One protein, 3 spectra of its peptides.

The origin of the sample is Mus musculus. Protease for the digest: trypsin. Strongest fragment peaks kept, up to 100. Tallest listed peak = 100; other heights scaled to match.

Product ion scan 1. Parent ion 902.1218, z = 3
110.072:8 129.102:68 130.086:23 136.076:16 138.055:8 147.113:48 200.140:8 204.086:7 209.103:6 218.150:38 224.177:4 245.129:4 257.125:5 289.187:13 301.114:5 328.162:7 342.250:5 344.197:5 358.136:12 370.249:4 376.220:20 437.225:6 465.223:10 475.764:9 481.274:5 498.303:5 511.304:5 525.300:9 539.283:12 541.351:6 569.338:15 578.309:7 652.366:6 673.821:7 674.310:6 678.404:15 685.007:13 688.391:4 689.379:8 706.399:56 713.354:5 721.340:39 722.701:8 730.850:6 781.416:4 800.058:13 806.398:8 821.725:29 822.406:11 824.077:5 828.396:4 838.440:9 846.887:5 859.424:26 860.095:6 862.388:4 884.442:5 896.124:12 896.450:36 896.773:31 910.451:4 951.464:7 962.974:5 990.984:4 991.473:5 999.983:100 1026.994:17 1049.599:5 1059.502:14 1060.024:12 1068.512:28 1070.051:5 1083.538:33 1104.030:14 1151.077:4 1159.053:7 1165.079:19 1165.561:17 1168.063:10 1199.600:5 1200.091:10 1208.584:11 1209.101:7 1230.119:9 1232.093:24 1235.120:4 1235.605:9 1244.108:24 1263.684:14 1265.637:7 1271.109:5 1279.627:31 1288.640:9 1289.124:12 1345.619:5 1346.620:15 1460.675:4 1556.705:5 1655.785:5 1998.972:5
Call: KLGAQAHPFVVDC[Carbamidomethyl]SQREEIYSAAK - firm
Fragment annotation: y_1 147.113; y_2 218.150; y_3 289.187; y_4 376.220; y_5 539.283; y_6 652.366; y_7 781.416; y_8 910.451; y_12++ 721.340; y_13 1556.705; y_14 1655.785; y_14++ 828.396; y_16++ 951.464; y_17 1998.972; y_17++ 999.983; y_18++ 1068.512; y_19++ 1104.030; y_20++ 1168.063; y_22++ 1232.093; y_22+++ 821.725; y_23++ 1288.640; y_23+++ 859.424; b_4 370.249; b_5 498.303; b_6 569.338; b_7 706.399; b_9++ 475.764; b_10 1049.599; b_10++ 525.300; b_12 1263.684; b_18++ 1026.994; b_19++ 1083.538; b_20++ 1165.079; b_21++ 1208.584; b_22++ 1244.108; b_23++ 1279.627; y_1-H2O 129.102; y_1-NH3 130.086; y_2-H2O 200.140; y_17-H2O++ 990.984; y_17-NH3++ 991.473; y_18-H2O++ 1059.502; y_20-H2O++ 1159.053; b_2-H2O 224.177; b_5-NH3 481.274; b_7-H2O 688.391; b_7-NH3 689.379; b_21-NH3++ 1200.091; b_22-NH3++ 1235.605; b_23-NH3++ 1271.109; a_4 342.250; a_7 678.404; precursor-H2O+++ 896.124; precursor-NH3+++ 896.450; internal AH 209.103; internal PF 245.129; internal GAQ 257.125; internal GAQA 328.162; internal PFV 344.197; Imm-H 110.072; Imm-Y 136.076

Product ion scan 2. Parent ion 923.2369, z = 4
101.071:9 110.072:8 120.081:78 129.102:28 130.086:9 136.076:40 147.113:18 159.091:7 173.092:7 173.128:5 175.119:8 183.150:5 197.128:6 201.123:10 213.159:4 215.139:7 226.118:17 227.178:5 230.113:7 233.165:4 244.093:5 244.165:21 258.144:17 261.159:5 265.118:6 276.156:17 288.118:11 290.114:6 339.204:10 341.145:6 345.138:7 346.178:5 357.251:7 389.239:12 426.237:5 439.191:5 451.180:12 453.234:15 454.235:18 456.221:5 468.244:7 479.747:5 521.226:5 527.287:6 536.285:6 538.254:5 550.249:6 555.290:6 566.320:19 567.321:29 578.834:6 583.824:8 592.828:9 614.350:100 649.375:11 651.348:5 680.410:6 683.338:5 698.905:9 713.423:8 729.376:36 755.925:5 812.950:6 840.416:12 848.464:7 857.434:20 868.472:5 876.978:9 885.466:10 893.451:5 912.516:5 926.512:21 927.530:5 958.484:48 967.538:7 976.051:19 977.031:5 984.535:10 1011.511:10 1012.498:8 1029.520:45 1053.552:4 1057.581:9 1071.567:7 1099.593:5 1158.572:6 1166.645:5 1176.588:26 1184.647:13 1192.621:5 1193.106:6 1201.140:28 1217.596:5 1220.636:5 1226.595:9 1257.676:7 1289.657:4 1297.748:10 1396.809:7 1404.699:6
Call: KVKEEVGDVSILVNNAGVVYTADLFATQDPQIEK - firm
Fragment annotation: y_1 147.113; y_2 276.156; y_3 389.239; y_6 729.376; y_7 857.434; y_8 958.484; y_8++ 479.747; y_9 1029.520; y_10 1176.588; y_12 1404.699; b_5 614.350; b_6 713.423; b_8 885.466; b_9 984.535; b_10 1071.567; b_10++ 536.285; b_11 1184.647; b_11++ 592.828; b_12 1297.748; b_12++ 649.375; b_13 1396.809; b_13++ 698.905; b_14++ 755.925; b_15++ 812.950; b_16++ 848.464; b_17++ 876.978; b_18++ 926.512; b_19++ 976.051; b_20++ 1057.581; b_23++ 1201.140; b_24++ 1257.676; y_1-H2O 129.102; y_1-NH3 130.086; y_2-H2O 258.144; y_7-NH3 840.416; y_9-H2O 1011.511; y_9-NH3 1012.498; y_10-H2O 1158.572; b_10-H2O 1053.552; b_10-H2O++ 527.287; b_11-H2O 1166.645; b_11-H2O++ 583.824; b_17-NH3++ 868.472; b_19-NH3++ 967.538; b_21-NH3++ 1099.593; b_23-NH3++ 1192.621; internal TA 173.092; internal SI-CO 173.128; internal SI 201.123; internal LV 213.159; internal PQ 226.118; internal IL 227.178; internal TQ 230.113; internal LF-CO 233.165; internal QD 244.093; internal LF 261.159; internal YT 265.118; internal TAD 288.118; internal PQI 339.204; internal QDP 341.145; internal TQD 345.138; internal YTAD 451.180; internal PQIE 468.244; Imm-Q 101.071; Imm-F 120.081; Imm-Y 136.076

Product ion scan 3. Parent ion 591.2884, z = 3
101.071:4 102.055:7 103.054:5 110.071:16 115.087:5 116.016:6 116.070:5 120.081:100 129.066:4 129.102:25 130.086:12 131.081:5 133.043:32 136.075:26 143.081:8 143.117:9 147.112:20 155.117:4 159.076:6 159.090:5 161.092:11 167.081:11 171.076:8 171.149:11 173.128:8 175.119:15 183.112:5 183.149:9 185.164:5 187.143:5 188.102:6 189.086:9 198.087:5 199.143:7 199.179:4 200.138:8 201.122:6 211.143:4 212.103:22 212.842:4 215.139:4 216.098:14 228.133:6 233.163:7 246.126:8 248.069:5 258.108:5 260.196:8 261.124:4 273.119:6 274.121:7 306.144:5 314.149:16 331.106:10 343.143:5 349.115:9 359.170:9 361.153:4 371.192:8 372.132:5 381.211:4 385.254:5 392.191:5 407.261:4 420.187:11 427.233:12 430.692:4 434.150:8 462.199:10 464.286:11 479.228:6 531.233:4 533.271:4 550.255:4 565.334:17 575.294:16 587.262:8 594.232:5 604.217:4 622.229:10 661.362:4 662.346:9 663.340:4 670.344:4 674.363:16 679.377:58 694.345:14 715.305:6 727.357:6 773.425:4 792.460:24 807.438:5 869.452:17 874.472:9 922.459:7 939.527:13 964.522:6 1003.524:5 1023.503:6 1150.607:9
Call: TSC[Carbamidomethyl]LC[Carbamidomethyl]PNFINTGFIK - firm
Fragment annotation: y_1 147.112; y_2 260.196; y_3 407.261; y_4 464.286; y_5 565.334; y_6 679.377; y_7 792.460; y_8 939.527; b_2 189.086; b_3 349.115; b_4 462.199; b_5 622.229; y_1-H2O 129.102; y_1-NH3 130.086; y_6-H2O 661.362; y_6-NH3 662.346; b_2-H2O 171.076; b_3-H2O 331.106; b_5-H2O 604.217; a_2 161.092; a_5 594.232; internal NTG 273.119; internal TGF 306.144; internal SC[Carbamidomethyl]L-H2O 343.143; internal PNF 359.170; internal SC[Carbamidomethyl]L 361.153; internal C[Carbamidomethyl]PN 372.132; internal NTGF 420.187; internal C[Carbamidomethyl]LC[Carbamidomethyl] 434.150; Imm-F 120.081; Imm-C(cam) 133.043

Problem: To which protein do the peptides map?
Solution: Estradiol 17-beta-dehydrogenase 11 (Hsd17b11, Q9EQ06).

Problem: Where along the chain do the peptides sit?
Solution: KLGAQAHPFVVDCSQREEIYSAAK (82-105), KVKEEVGDVSILVNNAGVVYTADLFATQDPQIEK (106-139), TSCLCPNFINTGFIK (213-227).

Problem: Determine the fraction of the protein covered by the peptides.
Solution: The peptides cover 73 of the 298 residues, i.e. 24%.